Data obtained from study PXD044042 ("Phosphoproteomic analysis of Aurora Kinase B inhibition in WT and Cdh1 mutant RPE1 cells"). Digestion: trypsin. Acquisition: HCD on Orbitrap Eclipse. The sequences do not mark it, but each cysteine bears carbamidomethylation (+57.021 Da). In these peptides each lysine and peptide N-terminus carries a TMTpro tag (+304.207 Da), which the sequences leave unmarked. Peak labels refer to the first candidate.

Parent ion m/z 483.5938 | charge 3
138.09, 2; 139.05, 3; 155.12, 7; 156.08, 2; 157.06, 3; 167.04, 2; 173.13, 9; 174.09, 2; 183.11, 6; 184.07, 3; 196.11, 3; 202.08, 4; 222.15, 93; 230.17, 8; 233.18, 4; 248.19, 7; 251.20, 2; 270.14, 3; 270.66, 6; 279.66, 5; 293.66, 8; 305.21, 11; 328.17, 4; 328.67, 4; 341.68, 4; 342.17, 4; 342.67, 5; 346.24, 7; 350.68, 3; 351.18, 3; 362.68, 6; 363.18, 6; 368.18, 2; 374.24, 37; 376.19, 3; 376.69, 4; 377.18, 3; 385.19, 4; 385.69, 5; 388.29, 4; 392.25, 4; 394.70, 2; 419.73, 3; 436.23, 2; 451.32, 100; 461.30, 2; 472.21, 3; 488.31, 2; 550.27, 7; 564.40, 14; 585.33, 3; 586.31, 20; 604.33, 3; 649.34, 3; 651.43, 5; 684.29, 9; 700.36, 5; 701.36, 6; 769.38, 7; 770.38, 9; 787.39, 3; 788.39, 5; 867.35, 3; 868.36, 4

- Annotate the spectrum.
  {"y1": 451.32, "y2": 564.40, "y3": 651.43, "b1": 472.21, "b3": 684.29, "y4-H2O++": 374.24, "b3-H3PO4": 586.31, "b4-H3PO4": 700.36, "b5-H3PO4": 787.39, "b5-H2O": 867.35, "cleaved tag": 305.21}

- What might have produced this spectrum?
  S(ph)PDNSIK
Certainty: 0.99

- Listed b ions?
  b1 and b3.

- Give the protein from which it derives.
  REST corepressor 1 (RCOR1, Q9UKL0), residues 460 to 466.

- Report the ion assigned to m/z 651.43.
  Ion: y3. m/z: 651.43. Corresponds to the last 3 residues (SIK), charge 1+.